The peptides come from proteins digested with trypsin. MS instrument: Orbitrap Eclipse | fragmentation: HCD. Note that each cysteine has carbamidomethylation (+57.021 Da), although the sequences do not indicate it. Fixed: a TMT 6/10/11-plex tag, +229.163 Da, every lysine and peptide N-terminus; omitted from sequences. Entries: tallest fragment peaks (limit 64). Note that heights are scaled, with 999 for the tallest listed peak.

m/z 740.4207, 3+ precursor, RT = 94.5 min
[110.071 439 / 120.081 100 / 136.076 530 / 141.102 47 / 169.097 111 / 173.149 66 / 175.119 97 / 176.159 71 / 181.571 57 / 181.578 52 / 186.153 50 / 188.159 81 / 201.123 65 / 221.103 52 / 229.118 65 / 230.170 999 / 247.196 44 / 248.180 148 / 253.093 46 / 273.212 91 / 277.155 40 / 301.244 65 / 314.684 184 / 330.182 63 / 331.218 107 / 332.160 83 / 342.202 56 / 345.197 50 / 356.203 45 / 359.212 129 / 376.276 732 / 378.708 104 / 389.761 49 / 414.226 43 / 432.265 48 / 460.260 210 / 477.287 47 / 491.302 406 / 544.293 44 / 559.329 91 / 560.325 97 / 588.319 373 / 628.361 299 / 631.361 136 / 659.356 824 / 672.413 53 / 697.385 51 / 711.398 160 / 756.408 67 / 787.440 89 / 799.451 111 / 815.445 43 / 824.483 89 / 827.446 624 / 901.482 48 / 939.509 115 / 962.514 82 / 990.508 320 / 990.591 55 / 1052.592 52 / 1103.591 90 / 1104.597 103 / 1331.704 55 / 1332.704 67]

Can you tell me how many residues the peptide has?
Length: 15 residues.

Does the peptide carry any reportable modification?
Modifications to report: none.

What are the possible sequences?
TEVIDNTLNPDFVRK, 0.99

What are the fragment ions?
376.276 (y1), 389.761 (y4²⁺), 990.591 (y6), 331.218 (b1), 460.260 (b2), 559.329 (b3), 672.413 (b4), 787.440 (b5), 901.482 (b6), 432.265 (a2), 120.081 (Imm-F), 230.170 (cleaved tag)

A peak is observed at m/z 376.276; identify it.
The ion at m/z 376.276 is y1, corresponding to the last residue (K), charge 1+.

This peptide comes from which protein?
Copine-5 (Cpne5, Q8JZW4), residues 65 to 79; the same sequence is also encoded elsewhere (other genes: 2).

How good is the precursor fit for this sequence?
+1.8 ppm, based on a calculated m/z of 740.4194.

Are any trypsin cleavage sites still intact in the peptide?
No cut occurred after R14, so the count is 1.